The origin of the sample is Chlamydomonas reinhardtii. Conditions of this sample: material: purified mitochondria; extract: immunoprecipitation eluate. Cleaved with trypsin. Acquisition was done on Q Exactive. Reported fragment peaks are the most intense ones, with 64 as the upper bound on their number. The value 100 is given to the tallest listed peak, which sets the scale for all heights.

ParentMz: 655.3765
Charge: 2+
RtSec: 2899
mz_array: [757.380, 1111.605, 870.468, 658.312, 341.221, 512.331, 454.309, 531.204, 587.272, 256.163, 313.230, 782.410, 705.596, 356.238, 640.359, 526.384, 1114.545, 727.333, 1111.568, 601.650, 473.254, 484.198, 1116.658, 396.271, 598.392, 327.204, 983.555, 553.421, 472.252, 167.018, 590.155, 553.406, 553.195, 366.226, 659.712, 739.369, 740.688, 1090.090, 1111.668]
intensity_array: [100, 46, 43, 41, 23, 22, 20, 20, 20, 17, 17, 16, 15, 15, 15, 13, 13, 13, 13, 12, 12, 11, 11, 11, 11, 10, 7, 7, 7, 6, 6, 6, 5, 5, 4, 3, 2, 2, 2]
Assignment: VVGALLVADPEAR - 0.99
Matched intensity: 47% | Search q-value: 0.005 | Organism: Chlamydomonas reinhardtii | Measured neutral mass: 1308.738 Da | Peptide ends: one end was not made by the enzyme
Ions assigned: y4 (472.252) | y5 (587.272) | y6 (658.312) | y7 (757.380) | y8 (870.468) | y9 (983.555) | y11 (1111.605) | b3 (256.163) | b4 (327.204) | y7-18 (739.369)